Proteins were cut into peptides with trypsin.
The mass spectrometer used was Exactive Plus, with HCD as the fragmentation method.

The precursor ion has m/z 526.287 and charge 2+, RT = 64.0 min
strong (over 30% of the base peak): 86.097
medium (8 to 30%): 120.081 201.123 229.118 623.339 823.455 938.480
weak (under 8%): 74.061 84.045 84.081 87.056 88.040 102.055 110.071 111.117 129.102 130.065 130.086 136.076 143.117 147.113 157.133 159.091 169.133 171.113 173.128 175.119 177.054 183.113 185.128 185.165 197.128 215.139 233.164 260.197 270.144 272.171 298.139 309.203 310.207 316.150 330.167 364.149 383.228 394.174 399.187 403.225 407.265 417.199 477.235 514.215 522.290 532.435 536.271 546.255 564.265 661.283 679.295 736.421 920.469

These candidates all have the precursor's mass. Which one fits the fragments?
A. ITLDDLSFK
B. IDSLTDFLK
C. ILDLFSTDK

Answer: B, IDSLTDFLK.

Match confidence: almost certain
Peak identities: 86.097 Imm-L/I, 201.123 a2, 229.118 b2, 823.455 y7, 938.480 y8, 120.081 Imm-F, 623.339 y5, 147.113 y1, 129.102 y1-H2O, 84.081 Imm-K-NH3, 407.265 y3, 364.149 internal-TDF, 920.469 y8-H2O, 316.150 b3, 130.086 y1-NH3, 298.139 b3-H2O, 522.290 y4, 260.197 y2, 736.421 y6, 417.199 internal-DSLT, 197.128 internal-LT-H2O, 74.061 Imm-T, 477.235 internal-LTDF, 215.139 internal-LT, 403.225 y7-H2O 2+, 330.167 internal-LTD, 88.040 Imm-D